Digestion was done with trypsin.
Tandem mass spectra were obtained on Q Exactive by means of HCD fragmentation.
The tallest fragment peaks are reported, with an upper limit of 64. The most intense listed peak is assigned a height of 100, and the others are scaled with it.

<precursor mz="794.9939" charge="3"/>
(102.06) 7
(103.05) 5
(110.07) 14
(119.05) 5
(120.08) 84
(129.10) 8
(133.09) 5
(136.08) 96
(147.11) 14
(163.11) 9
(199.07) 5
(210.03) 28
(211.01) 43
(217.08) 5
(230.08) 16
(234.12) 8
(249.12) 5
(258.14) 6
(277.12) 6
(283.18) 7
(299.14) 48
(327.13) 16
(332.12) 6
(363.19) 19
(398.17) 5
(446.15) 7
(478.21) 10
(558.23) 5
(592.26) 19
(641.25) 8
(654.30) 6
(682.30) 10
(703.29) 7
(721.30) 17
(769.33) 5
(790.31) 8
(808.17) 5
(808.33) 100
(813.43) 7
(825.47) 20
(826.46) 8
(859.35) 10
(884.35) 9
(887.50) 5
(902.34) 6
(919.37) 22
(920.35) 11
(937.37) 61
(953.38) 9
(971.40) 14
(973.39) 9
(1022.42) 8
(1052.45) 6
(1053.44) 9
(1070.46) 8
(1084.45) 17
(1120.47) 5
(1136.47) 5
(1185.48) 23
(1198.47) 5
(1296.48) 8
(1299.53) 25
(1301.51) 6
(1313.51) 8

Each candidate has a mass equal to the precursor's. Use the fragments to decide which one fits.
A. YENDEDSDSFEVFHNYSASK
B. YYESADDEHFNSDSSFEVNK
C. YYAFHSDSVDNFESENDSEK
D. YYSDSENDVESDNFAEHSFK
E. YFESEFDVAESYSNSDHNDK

C; YYAFHSDSVDNFESENDSEK. Match counts for b and y ions: 1 for A, 2 for B, 20 for C, 2 for D and 1 for E.

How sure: 99%
Interpreted peaks: imm. E 102.06, imm. H 110.07, imm. F 120.08, y1-H2O 129.10, imm. Y 136.08, y1 147.11, int ES-H2O 199.07, int ES 217.08, int DN 230.08, int FE-CO 249.12, y2-H2O 258.14, int FE 277.12, a2 299.14, b2 327.13, y3 363.19, b3 398.17, int SEND 446.15, y4 478.21, y5 592.26, b11-H2O++ 641.25, a5 654.30, b5 682.30, y6-H2O 703.29, y6 721.30, b6 769.33, y7-H2O 790.31, y7 808.33, b7 884.35, y8-H2O 919.37, y8-NH3 920.35, y8 937.37, b16++ 953.38, b8 971.40, b9-H2O 1052.45, b9 1070.46, y9 1084.45, b10 1185.48, y10 1198.47, y11-NH3 1296.48, b11 1299.53, y11 1313.51